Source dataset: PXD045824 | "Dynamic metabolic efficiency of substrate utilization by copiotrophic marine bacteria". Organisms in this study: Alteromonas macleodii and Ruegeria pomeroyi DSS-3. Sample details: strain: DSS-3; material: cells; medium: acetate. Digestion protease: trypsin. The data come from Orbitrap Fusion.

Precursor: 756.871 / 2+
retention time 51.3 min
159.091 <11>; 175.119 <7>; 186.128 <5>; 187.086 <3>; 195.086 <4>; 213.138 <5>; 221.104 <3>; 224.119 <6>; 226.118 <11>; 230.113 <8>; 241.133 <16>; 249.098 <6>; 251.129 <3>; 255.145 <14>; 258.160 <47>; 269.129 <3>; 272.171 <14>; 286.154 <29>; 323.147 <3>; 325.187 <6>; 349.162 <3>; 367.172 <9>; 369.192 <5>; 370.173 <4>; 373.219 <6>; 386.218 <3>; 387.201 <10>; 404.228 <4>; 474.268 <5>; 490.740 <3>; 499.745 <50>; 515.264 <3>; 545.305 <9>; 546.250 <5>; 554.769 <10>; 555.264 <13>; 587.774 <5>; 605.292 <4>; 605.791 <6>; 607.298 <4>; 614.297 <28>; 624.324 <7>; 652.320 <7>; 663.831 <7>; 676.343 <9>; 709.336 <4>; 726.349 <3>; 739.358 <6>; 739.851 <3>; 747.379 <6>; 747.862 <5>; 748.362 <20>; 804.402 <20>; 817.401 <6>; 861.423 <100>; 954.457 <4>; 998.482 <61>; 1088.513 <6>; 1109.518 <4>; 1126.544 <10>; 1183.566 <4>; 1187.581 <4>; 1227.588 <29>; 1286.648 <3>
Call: WVTQHGGAMATTPR
Conf.: 99%
Modified residues: none
Formula: C65H101N21O19S
Calculated monoisotopic mass: 1511.7303 Da
Cleavages seen: 13 of 13
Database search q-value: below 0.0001
Source protein: 6-phosphogluconate dehydrogenase domain protein (SPO0792, Q5LVB0)
Protein's organism: Ruegeria pomeroyi
Observed mass: 1511.727 Da
Order not shown by the fragments: none
Interpreted peaks: 861.42 (y(9)), 998.48 (y(10)), 499.75 (y(10)(2+)), 258.16 (a(2)), 286.15 (b(2)), 1227.59 (y(12)), 614.30 (y(12)(2+)), 748.36 (prec-17(2+)), 804.40 (y(8)), 255.15 (y(2)-17), 272.17 (y(2)), 555.26 (y(11)-17(2+)), 159.09 (imm. W), 1126.54 (y(11)), 387.20 (b(3)), 554.77 (y(11)-18(2+)), 676.34 (y(6)), 367.17 (internal TQH), 545.31 (y(5)), 230.11 (internal TQ), 663.83 (y(13)(2+)), 652.32 (b(5)), 175.12 (y(1)), 624.32 (a(5)), 747.38 (y(7)), 605.79 (y(12)-17(2+)), 373.22 (y(3)), 369.19 (b(3)-18), 474.27 (y(4)), 747.86 (prec-18(2+)), 1109.52 (y(11)-17), 605.29 (y(12)-18(2+)), 195.09 (internal HG), 709.34 (b(6)), 515.26 (b(4)), 490.74 (y(10)-18(2+)), 349.16 (internal TQH-18), 323.15 (internal QHG)